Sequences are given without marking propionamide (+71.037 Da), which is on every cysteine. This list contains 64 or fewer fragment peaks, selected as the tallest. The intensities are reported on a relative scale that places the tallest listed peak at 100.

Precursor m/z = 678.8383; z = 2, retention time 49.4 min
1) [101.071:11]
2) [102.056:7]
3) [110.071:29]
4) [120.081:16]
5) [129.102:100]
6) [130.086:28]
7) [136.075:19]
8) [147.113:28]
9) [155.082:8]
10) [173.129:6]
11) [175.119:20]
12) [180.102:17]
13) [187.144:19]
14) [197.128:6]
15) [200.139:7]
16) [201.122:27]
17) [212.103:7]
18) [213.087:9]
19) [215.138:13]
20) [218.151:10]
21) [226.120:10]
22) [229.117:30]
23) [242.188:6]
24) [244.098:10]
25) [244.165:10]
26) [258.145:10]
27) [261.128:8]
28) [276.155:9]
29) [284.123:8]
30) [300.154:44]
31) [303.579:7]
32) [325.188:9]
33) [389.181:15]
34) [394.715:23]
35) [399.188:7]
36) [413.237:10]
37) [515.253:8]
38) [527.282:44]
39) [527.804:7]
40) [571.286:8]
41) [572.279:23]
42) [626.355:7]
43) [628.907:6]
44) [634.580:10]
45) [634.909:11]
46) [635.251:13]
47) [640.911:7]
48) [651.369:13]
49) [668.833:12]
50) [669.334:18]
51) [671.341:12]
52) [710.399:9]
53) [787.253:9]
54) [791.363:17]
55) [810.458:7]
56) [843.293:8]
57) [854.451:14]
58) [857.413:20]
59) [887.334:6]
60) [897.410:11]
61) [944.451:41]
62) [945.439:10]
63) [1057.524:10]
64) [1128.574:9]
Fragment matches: y1 +R at 175.119, y5 at 515.253, y6 +G at 572.279, y7 +V at 671.341, y9 +GE at 857.413, y10 +S at 944.451, y11 +L at 1057.524, y12 +A at 1128.574, b2 +DL at 229.117, b3 +A at 300.154, b4 +L at 413.237, a2 at 201.122, int. GGP at 212.103, int. GPA at 226.120, int. LSG at 258.145, int. PAD at 284.123, imm E at 102.056
Best candidate: DLALSGEVGGPADR
Probability: 99%
Theoretical neutral mass: 1355.6681 Da; Precursor mass error: -4.5 ppm; Matched intensity: 30%; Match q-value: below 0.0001; Residues whose order the peaks leave open: D1-L2, G6-E7, G10-D13

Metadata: The sample analysed here came from Bos taurus. The sample: strain: German Holstein; material: kidney cortex and medulla; medium: total mixed ration, 15% crude protein. The protease here was trypsin. The mass spectrometer was Q Exactive HF.